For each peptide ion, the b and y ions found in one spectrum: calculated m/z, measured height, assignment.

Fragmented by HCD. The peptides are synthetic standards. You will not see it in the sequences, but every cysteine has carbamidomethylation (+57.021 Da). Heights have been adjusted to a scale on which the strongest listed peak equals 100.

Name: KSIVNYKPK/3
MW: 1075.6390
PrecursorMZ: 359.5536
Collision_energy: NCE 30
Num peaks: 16
147.1128 30 y1
216.1343 6 b2
244.1656 100 y2
268.1656 6 y4++
325.1870 4 y5++
329.2183 34 b3
372.2605 30 y3
374.7213 8 y6++
428.2867 13 b4
431.2633 1 y7++
474.7793 6 y8++
535.3239 30 y4
542.3297 3 b5
649.3668 39 y5
705.3930 3 b6
748.4352 38 y6

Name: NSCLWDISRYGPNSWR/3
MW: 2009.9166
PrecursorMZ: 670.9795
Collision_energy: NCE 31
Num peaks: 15
175.1190 18 y1
202.0822 13 b2
362.1129 18 b3
518.2596 4 y8++
561.7756 16 y9++
562.2732 10 y4
618.3176 45 y10++
659.3260 6 y5
675.8311 54 y11++
716.3475 6 y6
768.8707 100 y12++
825.4128 57 y13++
879.4108 8 y7
905.4281 44 y14++
948.9442 13 y15++

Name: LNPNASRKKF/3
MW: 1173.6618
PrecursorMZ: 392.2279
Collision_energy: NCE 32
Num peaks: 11
166.0863 14 y1
228.1343 27 b2
294.1812 11 y2
368.7269 4 y6++
425.7483 26 y7++
441.2512 4 b8++
474.2747 100 y8++
531.2961 7 y9++
665.4093 24 y5
736.4464 62 y6
850.4894 99 y7

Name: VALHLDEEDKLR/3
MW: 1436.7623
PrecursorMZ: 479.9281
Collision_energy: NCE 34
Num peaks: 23
171.1128 28 b2
175.1190 22 y1
208.6526 7 y3++
266.1661 14 y4++
288.2030 23 y2
330.6874 1 y5++
395.2087 8 y6++
416.2980 39 y3
421.2558 5 b4
452.7222 12 y7++
509.2642 25 y8++
531.3250 28 y4
534.3398 4 b5
577.7936 100 y9++
634.3357 22 y10++
649.3668 6 b6
660.3675 18 y5
669.8542 24 y11++
778.4094 2 b7
789.4101 24 y6
904.4371 65 y7
1017.5211 62 y8
1154.5801 6 y9

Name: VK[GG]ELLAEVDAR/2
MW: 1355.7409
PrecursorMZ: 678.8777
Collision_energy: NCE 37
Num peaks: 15
175.1190 13 y1
246.1561 76 y2
342.2136 5 b2
361.1830 6 y3
460.2514 13 y4
471.2562 13 b3
556.3033 2 b9++
584.3402 4 b4
589.2940 14 y5
660.3311 47 y6
773.4152 50 y7
886.4993 59 y8
897.5040 2 b7
1015.5419 100 y9
1257.6797 4 y10

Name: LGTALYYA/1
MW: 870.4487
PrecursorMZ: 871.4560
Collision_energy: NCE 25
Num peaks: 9
253.1183 22 y2
272.1605 9 b3
343.1976 68 b4
416.1816 15 y3
456.2816 80 b5
529.2657 10 y4
600.3028 3 y5
619.3450 100 b6
782.4083 40 b7

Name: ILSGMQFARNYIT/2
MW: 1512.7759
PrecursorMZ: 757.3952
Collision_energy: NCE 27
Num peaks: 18
120.0655 12 y1
227.1754 52 b2
233.1496 20 y2
314.2074 13 b3
371.2289 5 b4
502.7709 8 b9++
559.7924 39 b10++
641.3240 64 b11++
666.3569 17 y5
697.8661 12 b12++
737.3940 24 y6
884.4625 33 y7
1012.5211 40 y8
1118.5775 25 b10
1143.5615 8 y9
1200.5830 26 y10
1281.6409 52 b11
1287.6150 100 y11

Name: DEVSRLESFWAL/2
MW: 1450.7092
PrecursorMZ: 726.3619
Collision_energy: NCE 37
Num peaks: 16
132.1019 29 y1
203.1390 33 y2
245.0768 26 b2
344.1452 5 b3
389.2183 3 y3
587.2784 15 b5
625.2960 10 b10++
660.8146 9 b11++
700.3624 5 b6
829.4050 29 b7
916.4371 40 b8
1063.5055 100 b9
1108.5786 7 y9
1207.6470 5 y10
1249.5848 22 b10
1320.6219 5 b11